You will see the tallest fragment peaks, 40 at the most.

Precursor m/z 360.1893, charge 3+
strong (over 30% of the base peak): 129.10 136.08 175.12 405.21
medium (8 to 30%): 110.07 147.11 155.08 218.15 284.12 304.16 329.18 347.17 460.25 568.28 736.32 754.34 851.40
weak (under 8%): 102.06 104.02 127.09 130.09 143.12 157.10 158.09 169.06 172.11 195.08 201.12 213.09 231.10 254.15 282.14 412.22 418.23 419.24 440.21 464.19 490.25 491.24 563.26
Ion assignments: 102.06 -> imm(E), 127.09 -> int PG-CO, 136.08 -> imm(Y), 155.08 -> int PG, 158.09 -> y1-NH3, 175.12 -> y1, 213.09 -> int TE-H2O, 231.10 -> int TE, 284.12 -> int PGE, 304.16 -> y2, 405.21 -> y3, 412.22 -> int KPGE, 490.25 -> y8(2+), 568.28 -> y4, 736.32 -> y6-H2O, 754.34 -> y6, 851.40 -> y7
Peptide: VKPGEYTER, high
Calculated monoisotopic mass: 1077.5455 Da
Precursor error: +0.6 ppm
Intensity explained: 50%
Cleavages seen: 7 of 8
Protein's organism: Bacillus subtilis
Neutral mass: 1077.546 Da
Residues whose order the peaks leave open: G4-E5

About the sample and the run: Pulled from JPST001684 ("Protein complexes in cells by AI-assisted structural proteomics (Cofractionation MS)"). Origin (species): Bacillus subtilis subsp. subtilis str. 168. Conditions of this sample: strain: 168. Peptides were generated by digestion with trypsin. Acquisition instrument: Q Exactive.